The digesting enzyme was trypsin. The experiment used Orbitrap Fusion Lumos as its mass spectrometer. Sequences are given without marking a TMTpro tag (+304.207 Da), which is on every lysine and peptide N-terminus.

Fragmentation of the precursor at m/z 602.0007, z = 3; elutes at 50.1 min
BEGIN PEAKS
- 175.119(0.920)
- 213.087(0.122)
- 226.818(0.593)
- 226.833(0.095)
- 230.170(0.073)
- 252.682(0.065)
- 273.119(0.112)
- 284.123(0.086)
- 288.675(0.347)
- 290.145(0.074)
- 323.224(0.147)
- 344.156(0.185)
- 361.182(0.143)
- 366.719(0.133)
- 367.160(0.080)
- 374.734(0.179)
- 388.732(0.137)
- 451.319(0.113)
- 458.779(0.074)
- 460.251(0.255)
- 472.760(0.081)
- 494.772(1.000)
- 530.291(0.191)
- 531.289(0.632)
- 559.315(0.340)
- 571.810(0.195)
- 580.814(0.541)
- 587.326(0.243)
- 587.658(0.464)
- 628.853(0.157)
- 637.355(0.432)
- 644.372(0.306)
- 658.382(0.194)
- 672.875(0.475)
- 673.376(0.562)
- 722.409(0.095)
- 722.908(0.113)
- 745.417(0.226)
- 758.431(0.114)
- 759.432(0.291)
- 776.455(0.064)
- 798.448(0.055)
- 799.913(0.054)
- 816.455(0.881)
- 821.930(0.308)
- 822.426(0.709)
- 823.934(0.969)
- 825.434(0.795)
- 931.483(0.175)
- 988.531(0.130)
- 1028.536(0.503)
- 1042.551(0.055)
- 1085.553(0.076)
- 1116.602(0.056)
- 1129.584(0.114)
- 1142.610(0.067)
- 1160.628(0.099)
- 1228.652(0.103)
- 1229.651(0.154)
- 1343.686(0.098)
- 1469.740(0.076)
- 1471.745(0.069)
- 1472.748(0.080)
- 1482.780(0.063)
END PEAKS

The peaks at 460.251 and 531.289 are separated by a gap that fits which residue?
The observed gap, 71.038, agrees with the residue mass of alanine (A), 71.037.

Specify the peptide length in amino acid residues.
It contains 14 residues.

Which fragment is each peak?
175.119 (y1); 290.145 (y2); 361.182 (y3); 460.251 (y4); 531.289 (y5); 644.372 (y6); 745.417 (y7); 816.455 (y8); 931.483 (y9); 1028.536 (y10); 1129.584 (y11); 1228.652 (y12); 1343.686 (y13); 288.675 (b2 2+); 776.455 (b4); 388.732 (b4 2+); 988.531 (b6); 494.772 (b6 2+); 530.291 (b7 2+); 1160.628 (b8); 580.814 (b8 2+); 637.355 (b9 2+); 672.875 (b10 2+); 722.409 (b11 2+); 273.119 (y2-NH3); 344.156 (y3-NH3); 798.448 (y8-H2O); 559.315 (b2-NH3); 658.382 (b3-NH3); 759.432 (b4-NH3); 1042.551 (b7-NH3); 1142.610 (b8-H2O); 571.810 (b8-H2O 2+); 213.087 (int(PD)); 284.123 (int(PDA)); 673.376 (b10 2+ iso1); 722.908 (b11 2+ iso1); 1229.651 (y12 iso1)

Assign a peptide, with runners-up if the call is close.
RDVTPDATLAVADR (very high, 99%)